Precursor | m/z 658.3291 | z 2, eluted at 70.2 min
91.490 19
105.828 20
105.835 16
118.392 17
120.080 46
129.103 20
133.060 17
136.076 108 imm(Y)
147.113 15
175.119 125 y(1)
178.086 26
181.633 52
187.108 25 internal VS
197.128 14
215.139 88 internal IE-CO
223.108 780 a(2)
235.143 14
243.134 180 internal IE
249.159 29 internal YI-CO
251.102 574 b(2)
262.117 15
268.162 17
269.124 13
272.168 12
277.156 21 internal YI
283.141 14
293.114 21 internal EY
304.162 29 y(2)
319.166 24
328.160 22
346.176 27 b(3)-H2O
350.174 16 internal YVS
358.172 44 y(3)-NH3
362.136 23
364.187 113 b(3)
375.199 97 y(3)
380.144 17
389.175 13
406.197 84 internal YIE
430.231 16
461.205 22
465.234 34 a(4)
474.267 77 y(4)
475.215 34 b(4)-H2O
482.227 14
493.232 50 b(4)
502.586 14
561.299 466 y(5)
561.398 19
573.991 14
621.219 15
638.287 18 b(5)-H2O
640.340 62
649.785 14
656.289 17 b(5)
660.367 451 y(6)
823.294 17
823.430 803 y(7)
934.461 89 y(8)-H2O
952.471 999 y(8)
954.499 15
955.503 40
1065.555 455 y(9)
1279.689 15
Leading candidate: SYIEYVSVAER, probability 0.99
PTMs: none | Chemical formula: C59H90N14O20 | Monoisotopic mass: 1314.6456 Da | Error: -1.5 ppm | Bond coverage: 9 of 10 | Organism: Arabidopsis thaliana | Observed mass: 1314.644 Da | Specificity: one end was not made by the enzyme | Order taken from the database: S1-Y2

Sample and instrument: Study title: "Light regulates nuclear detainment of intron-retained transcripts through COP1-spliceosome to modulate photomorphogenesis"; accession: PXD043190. The sample comes from Arabidopsis thaliana. Immunoprecipitation of tagged DCS proteins, on-bead Lys-C/trypsin digestion, StageTip cleanup; Easy-nLC 1200 with a 35 cm C18 column, 75 min gradient; Orbitrap Eclipse DDA with HCD fragmentation and ion-trap MS2. Sample conditions: genotype: DCS2 overexpression (YFP tag); treatment: immunoprecipitation bait DCS2 (YFP tag). The peptides result from digestion with trypsin. Fragmentation by HCD.